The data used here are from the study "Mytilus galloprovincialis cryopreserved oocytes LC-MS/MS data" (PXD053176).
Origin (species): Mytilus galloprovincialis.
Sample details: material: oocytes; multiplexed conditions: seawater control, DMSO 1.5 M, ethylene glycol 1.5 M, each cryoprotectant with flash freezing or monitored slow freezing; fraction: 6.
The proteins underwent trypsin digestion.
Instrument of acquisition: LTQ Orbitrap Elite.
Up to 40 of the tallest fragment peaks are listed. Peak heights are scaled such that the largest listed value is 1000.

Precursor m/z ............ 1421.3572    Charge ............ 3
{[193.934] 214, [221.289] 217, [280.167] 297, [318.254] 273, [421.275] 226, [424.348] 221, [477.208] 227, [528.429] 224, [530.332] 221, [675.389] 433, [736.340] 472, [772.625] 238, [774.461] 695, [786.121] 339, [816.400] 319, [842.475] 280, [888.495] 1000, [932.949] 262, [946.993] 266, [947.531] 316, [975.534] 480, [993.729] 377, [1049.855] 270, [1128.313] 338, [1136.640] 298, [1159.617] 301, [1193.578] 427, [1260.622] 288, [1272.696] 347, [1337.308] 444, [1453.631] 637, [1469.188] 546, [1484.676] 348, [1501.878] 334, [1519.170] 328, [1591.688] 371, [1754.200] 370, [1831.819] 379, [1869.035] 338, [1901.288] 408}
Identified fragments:
ion	m/z
b7	888.495
b6	774.461
y14	1453.631
b8	975.534
y7	736.340
b5	675.389
b11	1272.696
a8	947.531
b10	1159.617
Best match: (+229.16)-LSGSTVNSPSLIISQADFADEGNYIC(+57.02)TATNAVGMGTSQR (possible)